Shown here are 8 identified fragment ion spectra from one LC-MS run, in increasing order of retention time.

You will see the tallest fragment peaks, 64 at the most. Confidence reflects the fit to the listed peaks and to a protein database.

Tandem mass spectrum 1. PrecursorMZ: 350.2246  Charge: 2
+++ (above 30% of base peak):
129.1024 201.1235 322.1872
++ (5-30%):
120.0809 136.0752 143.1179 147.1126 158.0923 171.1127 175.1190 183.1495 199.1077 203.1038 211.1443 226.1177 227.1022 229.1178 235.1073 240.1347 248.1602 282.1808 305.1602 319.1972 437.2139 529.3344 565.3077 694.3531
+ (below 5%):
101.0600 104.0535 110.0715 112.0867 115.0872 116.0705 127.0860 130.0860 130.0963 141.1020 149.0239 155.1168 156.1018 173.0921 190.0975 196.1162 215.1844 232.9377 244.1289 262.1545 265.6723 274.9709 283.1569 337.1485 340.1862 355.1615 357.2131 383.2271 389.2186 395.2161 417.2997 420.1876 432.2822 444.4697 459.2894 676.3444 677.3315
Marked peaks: 129.1024 = y1-H2O; 130.0860 = y1-NH3; 143.1179 = a2; 147.1126 = y1; 171.1127 = b2; 248.1602 = y2; 319.1972 = y3; 432.2822 = y4; 529.3344 = y5
ID: VAPLATK, probability 90%
Calculated monoisotopic mass: 698.4327 Da | Precursor mass error: +2.8 ppm | Explained intensity: 24%
Probable second peptide in the scan: KDIEKDFR (3+), giving 175.1190 = y1; 244.1289 = b2; 322.1872 = y2; 357.2131 = b3; 437.2139 = y3; 565.3077 = y4; 694.3531 = y5

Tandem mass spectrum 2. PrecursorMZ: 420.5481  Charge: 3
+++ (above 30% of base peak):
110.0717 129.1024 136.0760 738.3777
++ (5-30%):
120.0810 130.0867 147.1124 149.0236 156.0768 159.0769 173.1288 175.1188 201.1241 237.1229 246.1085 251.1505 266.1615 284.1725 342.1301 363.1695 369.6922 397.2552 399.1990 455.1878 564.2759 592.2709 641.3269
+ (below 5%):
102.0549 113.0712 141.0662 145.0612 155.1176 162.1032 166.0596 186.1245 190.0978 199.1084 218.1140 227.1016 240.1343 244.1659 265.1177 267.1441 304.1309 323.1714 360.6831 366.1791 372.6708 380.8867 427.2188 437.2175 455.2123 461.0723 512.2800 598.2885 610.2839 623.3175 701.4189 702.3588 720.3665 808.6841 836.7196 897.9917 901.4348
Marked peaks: 102.0549 = Imm-E; 110.0717 = Imm-H; 129.1024 = y1-H2O; 130.0867 = y1-NH3; 136.0760 = Imm-Y; 141.0662 = internal-GT-H2O; 145.0612 = internal-SG; 147.1124 = y1; 159.0769 = internal-GT; 173.1288 = a2; 199.1084 = internal-PE-CO; 201.1241 = b2; 227.1016 = internal-PE; 237.1229 = internal-TY-CO; 240.1343 = b3-H2O; 246.1085 = internal-SGT; 251.1505 = internal-LH; 265.1177 = internal-TY; 266.1615 = y2-H2O; 267.1441 = y2-NH3; 284.1725 = y2; 342.1301 = internal-PED; 360.6831 = y6-H2O^2; 366.1791 = internal-DLH; 369.6922 = y6^2; 397.2552 = y3; 455.2123 = internal-PEDL; 512.2800 = y4; 592.2709 = internal-PEDLH; 623.3175 = y5-H2O; 641.3269 = y5; 720.3665 = y6-H2O; 738.3777 = y6; 901.4348 = y7
ID: LSGTYPEDLHK, probability 99%
Calculated monoisotopic mass: 1258.6194 Da | Precursor mass error: +2.5 ppm | Explained intensity: 76%

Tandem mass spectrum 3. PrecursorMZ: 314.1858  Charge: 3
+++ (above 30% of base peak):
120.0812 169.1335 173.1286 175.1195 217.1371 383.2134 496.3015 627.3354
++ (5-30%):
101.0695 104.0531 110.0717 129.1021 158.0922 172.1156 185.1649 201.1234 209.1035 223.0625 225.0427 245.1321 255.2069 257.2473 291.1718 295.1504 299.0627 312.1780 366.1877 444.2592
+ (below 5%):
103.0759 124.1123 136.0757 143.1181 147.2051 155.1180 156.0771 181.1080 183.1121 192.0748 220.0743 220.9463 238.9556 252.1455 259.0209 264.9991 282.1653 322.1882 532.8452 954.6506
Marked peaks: 104.0531 = Imm-M; 110.0717 = Imm-H; 158.0922 = y1-NH3; 173.1286 = a2; 175.1195 = y1; 181.1080 = internal-AH-CO; 183.1121 = b2-H2O; 201.1234 = b2; 209.1035 = internal-AH; 217.1371 = internal-IM-CO; 245.1321 = internal-IM; 295.1504 = y2-NH3; 312.1780 = y2; 322.1882 = internal-IAH; 366.1877 = y3-NH3; 383.2134 = y3; 496.3015 = y4; 627.3354 = y5
ID: TVIMIAHR, probability 98%
Calculated monoisotopic mass: 939.5324 Da | Precursor mass error: +3.4 ppm | Explained intensity: 63%

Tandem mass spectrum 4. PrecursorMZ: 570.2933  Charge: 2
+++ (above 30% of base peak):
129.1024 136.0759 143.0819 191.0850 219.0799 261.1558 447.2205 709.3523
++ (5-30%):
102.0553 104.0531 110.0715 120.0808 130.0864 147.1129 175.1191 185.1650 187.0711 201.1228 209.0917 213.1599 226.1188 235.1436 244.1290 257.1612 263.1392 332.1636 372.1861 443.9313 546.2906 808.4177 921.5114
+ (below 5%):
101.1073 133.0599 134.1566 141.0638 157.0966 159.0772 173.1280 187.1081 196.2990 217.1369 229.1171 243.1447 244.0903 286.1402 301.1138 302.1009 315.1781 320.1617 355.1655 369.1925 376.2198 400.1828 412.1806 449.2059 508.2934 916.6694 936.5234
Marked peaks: 101.1073 = Imm-K; 102.0553 = Imm-E; 104.0531 = Imm-M; 129.1024 = y1-H2O; 130.0864 = y1-NH3; 136.0759 = Imm-Y; 147.1129 = y1; 157.0966 = internal-VG; 159.0772 = internal-GE-CO; 185.1650 = internal-LV-CO; 187.0711 = internal-GE; 191.0850 = a2; 213.1599 = internal-LV; 219.0799 = b2; 235.1436 = internal-VY-CO; 243.1447 = y2-H2O; 244.1290 = y2-NH3; 261.1558 = y2; 263.1392 = internal-VY; 286.1402 = internal-VGE; 301.1138 = internal-GEN; 320.1617 = internal-YVG; 332.1636 = b3; 372.1861 = y3-H2O; 400.1828 = internal-VGEN; 447.2205 = y4; 449.2059 = internal-YVGE; 546.2906 = y5; 709.3523 = y6; 808.4177 = y7; 921.5114 = y8
ID: SMLVYVGENK, probability 99%
Calculated monoisotopic mass: 1138.5692 Da | Precursor mass error: +2.5 ppm | Explained intensity: 72%

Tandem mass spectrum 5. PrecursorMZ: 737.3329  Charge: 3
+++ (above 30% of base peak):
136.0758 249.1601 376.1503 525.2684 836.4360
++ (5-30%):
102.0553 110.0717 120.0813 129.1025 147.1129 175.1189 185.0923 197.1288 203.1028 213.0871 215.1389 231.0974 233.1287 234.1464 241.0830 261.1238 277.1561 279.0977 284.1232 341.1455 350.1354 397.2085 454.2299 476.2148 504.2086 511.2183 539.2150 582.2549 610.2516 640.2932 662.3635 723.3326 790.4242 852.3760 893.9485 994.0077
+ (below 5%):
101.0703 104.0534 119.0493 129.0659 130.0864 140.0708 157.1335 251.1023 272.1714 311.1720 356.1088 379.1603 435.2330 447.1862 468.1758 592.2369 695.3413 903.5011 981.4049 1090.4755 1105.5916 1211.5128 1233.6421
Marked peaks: 102.0553 = Imm-E; 129.1025 = y1-H2O; 130.0864 = y1-NH3; 136.0758 = Imm-Y; 147.1129 = y1; 234.1464 = y2; 249.1601 = a2; 277.1561 = b2; 284.1232 = internal-PDA; 341.1455 = internal-PDAG; 350.1354 = internal-DYA; 376.1503 = internal-PYD; 379.1603 = internal-AGYS; 397.2085 = y3; 454.2299 = y4; 504.2086 = internal-PDAGY; 525.2684 = y5; 539.2150 = internal-YPYD; 610.2516 = internal-PYDYA; 640.2932 = y6; 723.3326 = internal-PYDYAI; 852.3760 = y8; 981.4049 = y9; 1211.5128 = y11
ID: LYPYDYAITEEDPDAGYSK, probability 99%
Calculated monoisotopic mass: 2208.9739 Da | Precursor mass error: +1.3 ppm | Explained intensity: 57%

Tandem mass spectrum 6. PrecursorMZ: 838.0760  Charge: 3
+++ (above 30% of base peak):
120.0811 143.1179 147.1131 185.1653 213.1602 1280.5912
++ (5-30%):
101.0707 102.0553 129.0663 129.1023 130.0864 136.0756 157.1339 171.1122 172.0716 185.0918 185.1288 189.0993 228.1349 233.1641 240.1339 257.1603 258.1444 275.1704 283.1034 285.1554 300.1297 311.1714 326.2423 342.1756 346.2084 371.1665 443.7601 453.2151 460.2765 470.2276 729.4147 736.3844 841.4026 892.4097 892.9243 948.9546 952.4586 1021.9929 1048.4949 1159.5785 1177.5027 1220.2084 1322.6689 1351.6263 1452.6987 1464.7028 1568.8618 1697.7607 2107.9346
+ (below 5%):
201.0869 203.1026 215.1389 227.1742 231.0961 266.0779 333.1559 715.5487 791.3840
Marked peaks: 101.0707 = Imm-Q; 102.0553 = Imm-E; 120.0811 = Imm-F; 129.1023 = y1-H2O; 130.0864 = y1-NH3; 136.0756 = Imm-Y; 143.1179 = a2; 147.1131 = y1; 171.1122 = b2; 172.0716 = internal-NG; 185.0918 = internal-TT-H2O; 201.0869 = internal-EA; 203.1026 = internal-TT; 215.1389 = internal-LT; 228.1349 = internal-LN; 231.0961 = internal-TE; 257.1603 = a3; 258.1444 = y2-NH3; 275.1704 = y2; 285.1554 = b3; 300.1297 = internal-NGQ; 333.1559 = internal-GQF; 342.1756 = b4; 346.2084 = y3; 453.2151 = b5-NH3; 470.2276 = b5; 841.4026 = y13^2; 1021.9929 = y16^2; 1159.5785 = y9; 1322.6689 = y10
ID: GLNGQFLTTEEYWRDNLEAQK, probability 99%
Calculated monoisotopic mass: 2511.2030 Da | Precursor mass error: +1.3 ppm | Explained intensity: 57%
Probable second peptide in the scan: VIIAGGDVDTFEEAIK (2+), giving 213.1602 = b2; 326.2423 = b3; 460.2765 = y4; 736.3844 = y6; 952.4586 = y8; 1280.5912 = y12

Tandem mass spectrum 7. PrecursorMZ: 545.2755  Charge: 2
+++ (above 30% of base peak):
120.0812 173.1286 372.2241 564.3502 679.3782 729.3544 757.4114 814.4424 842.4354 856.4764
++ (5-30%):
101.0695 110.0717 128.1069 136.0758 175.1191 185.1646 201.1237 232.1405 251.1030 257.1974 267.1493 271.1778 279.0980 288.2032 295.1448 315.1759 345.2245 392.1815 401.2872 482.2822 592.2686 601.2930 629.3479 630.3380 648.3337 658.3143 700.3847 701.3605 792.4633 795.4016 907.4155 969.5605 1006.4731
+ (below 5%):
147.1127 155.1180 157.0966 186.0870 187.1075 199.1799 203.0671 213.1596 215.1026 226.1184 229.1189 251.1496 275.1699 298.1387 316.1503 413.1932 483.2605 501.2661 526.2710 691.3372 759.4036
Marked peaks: 120.0812 = Imm-F; 147.1127 = y1; 201.1237 = y2-NH3; 267.1493 = a2; 275.1699 = y3; 295.1448 = b2; 372.2241 = y4; 483.2605 = y5-H2O; 501.2661 = y5; 648.3337 = y6; 795.4016 = y7
ID: FFFFEPGAK, probability 99%
Calculated monoisotopic mass: 1088.5331 Da | Precursor mass error: +3.1 ppm | Explained intensity: 19%
Probable second peptide in the scan: TVDSLKGQYDVLVGAFHLGR (4+), giving 175.1191 = y1; 232.1405 = y2; 316.1503 = b3; 345.2245 = y3; 482.2822 = y4; 629.3479 = y5; 700.3847 = y6; 757.4114 = y7; 856.4764 = y8; 969.5605 = y9

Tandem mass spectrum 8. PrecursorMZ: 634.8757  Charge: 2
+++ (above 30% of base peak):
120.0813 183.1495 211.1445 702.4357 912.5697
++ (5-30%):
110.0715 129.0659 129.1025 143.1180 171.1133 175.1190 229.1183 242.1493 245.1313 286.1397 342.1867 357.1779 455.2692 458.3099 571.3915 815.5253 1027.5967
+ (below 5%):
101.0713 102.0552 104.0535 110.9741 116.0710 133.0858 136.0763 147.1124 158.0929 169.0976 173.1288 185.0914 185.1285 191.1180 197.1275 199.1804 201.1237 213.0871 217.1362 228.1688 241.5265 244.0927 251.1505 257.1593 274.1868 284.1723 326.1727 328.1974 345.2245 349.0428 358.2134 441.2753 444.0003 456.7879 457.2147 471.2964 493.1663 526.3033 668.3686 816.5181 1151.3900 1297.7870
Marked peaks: 101.0713 = a2; 104.0535 = Imm-M; 129.0659 = b2; 143.1180 = internal-GL-CO; 158.0929 = y1-NH3; 171.1133 = internal-GL; 175.1190 = y1; 183.1495 = internal-PL-CO; 185.0914 = internal-DP-CO; 185.1285 = internal-LA; 201.1237 = internal-LD-CO; 211.1445 = internal-PL; 213.0871 = internal-DP; 217.1362 = internal-LM-CO; 229.1183 = internal-LD; 242.1493 = b3; 245.1313 = internal-LM; 257.1593 = y2-NH3; 274.1868 = y2; 286.1397 = internal-GLD; 326.1727 = internal-LDP; 328.1974 = y3-NH3; 342.1867 = internal-PLM; 345.2245 = y3; 357.1779 = b4; 358.2134 = internal-LMI; 455.2692 = internal-PLMI; 456.7879 = y8^2; 457.2147 = internal-DPLM; 458.3099 = y4; 471.2964 = internal-LMIL; 571.3915 = y5; 702.4357 = y6; 815.5253 = y7; 912.5697 = y8; 1027.5967 = y9
ID: AGLDPLMILAVR, probability 99%
Calculated monoisotopic mass: 1267.7322 Da | Precursor mass error: +3.6 ppm | Explained intensity: 80%

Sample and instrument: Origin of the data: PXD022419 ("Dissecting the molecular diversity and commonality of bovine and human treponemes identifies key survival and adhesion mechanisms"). Sample details: material: cell pellet. For digestion, trypsin was used. The spectra were recorded on Q Exactive.